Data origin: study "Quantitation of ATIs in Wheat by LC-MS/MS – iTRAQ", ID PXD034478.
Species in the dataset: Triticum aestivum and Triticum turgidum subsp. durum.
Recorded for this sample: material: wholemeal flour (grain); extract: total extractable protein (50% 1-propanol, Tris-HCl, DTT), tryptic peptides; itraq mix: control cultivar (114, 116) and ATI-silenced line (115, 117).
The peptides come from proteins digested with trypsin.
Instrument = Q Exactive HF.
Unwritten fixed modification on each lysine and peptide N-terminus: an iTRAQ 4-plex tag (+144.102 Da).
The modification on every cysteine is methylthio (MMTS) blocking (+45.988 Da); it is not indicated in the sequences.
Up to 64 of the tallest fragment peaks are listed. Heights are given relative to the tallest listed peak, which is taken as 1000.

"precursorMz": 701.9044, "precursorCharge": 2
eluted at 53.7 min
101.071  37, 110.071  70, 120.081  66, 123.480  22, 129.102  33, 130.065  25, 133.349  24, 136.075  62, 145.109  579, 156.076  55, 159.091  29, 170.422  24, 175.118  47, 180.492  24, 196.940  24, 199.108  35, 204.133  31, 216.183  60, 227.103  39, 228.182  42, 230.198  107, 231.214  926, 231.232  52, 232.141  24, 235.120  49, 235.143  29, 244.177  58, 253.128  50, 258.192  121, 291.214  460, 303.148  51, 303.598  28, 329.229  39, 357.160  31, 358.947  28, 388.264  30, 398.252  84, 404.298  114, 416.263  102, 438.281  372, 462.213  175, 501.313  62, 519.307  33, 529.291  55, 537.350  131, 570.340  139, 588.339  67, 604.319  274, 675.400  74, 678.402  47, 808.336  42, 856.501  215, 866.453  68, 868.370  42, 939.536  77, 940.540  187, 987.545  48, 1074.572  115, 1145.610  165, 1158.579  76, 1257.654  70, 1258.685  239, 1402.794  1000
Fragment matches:
- 291.214: y1
- 438.281: y2
- 537.350: y3
- 856.501: y6
- 987.545: y7
- 1074.572: y8
- 1145.610: y9
- 258.192: b1
- 329.229: b2
- 416.263: b3
- 604.319: b5
- 866.453: b7
- 398.252: b3-H2O
- 529.291: b4-H2O
- 230.198: a1
- 388.264: a3
- 1402.794: p
- 120.081: Imm-F
- 136.075: Imm-Y
- 145.109: whole tag
Best hit: IASMGVYVFK
P(correct): 0.99
Alternative assignments: none
Modifications: only the fixed ones
Monoisotopic mass: 1401.7934 Da
Bond coverage: 8 of 9
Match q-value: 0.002
Precursor neutral mass: 1401.794 Da
Residues the ladder does not order: V6-Y7